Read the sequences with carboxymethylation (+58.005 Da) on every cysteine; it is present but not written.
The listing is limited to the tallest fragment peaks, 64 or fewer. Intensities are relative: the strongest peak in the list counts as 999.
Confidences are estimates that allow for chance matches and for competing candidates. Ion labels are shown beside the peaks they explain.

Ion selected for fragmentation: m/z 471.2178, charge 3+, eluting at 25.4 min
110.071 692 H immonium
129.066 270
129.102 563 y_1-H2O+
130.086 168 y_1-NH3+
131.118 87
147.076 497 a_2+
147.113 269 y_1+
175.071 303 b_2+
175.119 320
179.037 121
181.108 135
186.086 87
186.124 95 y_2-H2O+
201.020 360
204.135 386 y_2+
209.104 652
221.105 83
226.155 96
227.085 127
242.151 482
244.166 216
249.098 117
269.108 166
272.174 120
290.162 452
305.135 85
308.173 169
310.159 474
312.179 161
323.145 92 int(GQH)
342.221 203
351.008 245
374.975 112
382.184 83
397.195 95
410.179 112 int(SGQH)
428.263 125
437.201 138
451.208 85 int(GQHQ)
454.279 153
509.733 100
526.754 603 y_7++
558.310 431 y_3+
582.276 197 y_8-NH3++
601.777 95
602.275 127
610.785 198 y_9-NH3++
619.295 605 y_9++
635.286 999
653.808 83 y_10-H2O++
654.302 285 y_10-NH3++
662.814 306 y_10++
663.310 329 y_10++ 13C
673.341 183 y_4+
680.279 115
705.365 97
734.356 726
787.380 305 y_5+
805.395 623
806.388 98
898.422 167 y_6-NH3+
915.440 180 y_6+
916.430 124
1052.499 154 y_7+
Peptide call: SSGQHQNDK[+226.0776]GK
Conf.: 90%
Chemical formula: C56H90N20O21S
Calculated mass: 1410.6310 Da
Precursor mass error: +0.4 ppm
Share of listed intensity explained: 45%
Species: Homo sapiens
Observed mass: 1410.632 Da
Residues whose order the peaks leave open: G3-Q4

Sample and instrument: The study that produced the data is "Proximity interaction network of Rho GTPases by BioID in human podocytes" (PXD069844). Species of origin: Homo sapiens. Experimental condition: material: immortalized podocytes, streptavidin pulldown; treatment: BioID bait Rac1; genotype: nucleotide-free mutant. The peptides come from proteins digested with trypsin. Run on Orbitrap Fusion.